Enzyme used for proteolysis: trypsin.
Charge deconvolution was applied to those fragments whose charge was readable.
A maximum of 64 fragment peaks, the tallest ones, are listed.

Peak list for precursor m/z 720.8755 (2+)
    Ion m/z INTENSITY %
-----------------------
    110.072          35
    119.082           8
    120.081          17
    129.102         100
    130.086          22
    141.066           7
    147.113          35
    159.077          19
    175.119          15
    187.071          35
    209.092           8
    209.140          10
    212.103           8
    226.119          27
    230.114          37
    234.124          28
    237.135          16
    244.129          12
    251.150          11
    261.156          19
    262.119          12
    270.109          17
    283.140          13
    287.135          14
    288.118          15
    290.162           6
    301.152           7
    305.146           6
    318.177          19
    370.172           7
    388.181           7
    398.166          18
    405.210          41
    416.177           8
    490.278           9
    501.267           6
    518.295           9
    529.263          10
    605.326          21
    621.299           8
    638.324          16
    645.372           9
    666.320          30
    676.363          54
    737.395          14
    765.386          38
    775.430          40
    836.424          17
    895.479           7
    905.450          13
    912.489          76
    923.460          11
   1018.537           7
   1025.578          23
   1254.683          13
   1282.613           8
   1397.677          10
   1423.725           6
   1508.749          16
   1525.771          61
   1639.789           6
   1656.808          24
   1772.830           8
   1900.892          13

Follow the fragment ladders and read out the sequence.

The neutral mass is 1439.736 Da for the 2+ precursor at m/z 720.8755.

Reading the y ions from the C-terminus, with water plus a proton (19.018) as the start:
y1 147.113: +128.095 = K
y2 261.156: +114.043 = N
y3 318.177: +57.021 = G
y4 405.210: +87.033 = S
y5 518.295: +113.085 = L/I
y6 605.326: +87.031 = S
y7 676.363: +71.037 = A
y8 775.430: +99.067 = V
y9 912.489: +137.059 = H
y10 1025.578: +113.089 = L/I
y12 1254.683: +229.105 = perhaps Q + T (order unknown)
Whole peptide (MH+) minus the last y ion: 186.06 = perhaps W, or A + D, or E + G (order unknown)

Starting from a proton (1.007), the b series reads from the N-terminus:
b 187.071: +186.064 = perhaps W, or A + D, or E + G (order unknown)
b 288.118: +101.047 = T
b 416.177: +128.059 = Q
b 529.263: +113.086 = L/I
b 666.320: +137.057 = H
b 765.386: +99.066 = V
b 836.424: +71.038 = A
b 923.460: +87.036 = S

Putting the steps together: <186.064>TQLHVASLSGNK. This is not a full sequence. I and L are not distinguished.

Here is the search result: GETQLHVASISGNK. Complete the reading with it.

186.064: GE, 186.064 by calculation
The peptide's calculated mass is 1439.737 Da.

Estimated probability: 99%
Annotated peaks: 110.07 (immonium H), 129.10 (y1-H2O), 130.09 (y1-NH3), 147.11 (y1), 159.08 (a2), 187.07 (b2), 209.14 (internal HV-CO), 212.10 (internal TQ-H2O), 230.11 (internal TQ), 237.14 (internal HV), 244.13 (y2-NH3), 251.15 (internal LH), 261.16 (y2), 270.11 (b3-H2O), 288.12 (b3), 301.15 (y3-NH3), 318.18 (y3), 388.18 (y4-NH3), 398.17 (b4-H2O), 405.21 (y4), 416.18 (b4), 501.27 (y5-NH3), 518.30 (y5), 529.26 (b5), 605.33 (y6), 638.32 (a6), 666.32 (b6), 676.36 (y7), 737.40 (a7), 765.39 (b7), 775.43 (y8), 836.42 (b8), 905.45 (b9-H2O), 912.49 (y9), 923.46 (b9), 1018.54 (b10-H2O), 1025.58 (y10), 1254.68 (y12)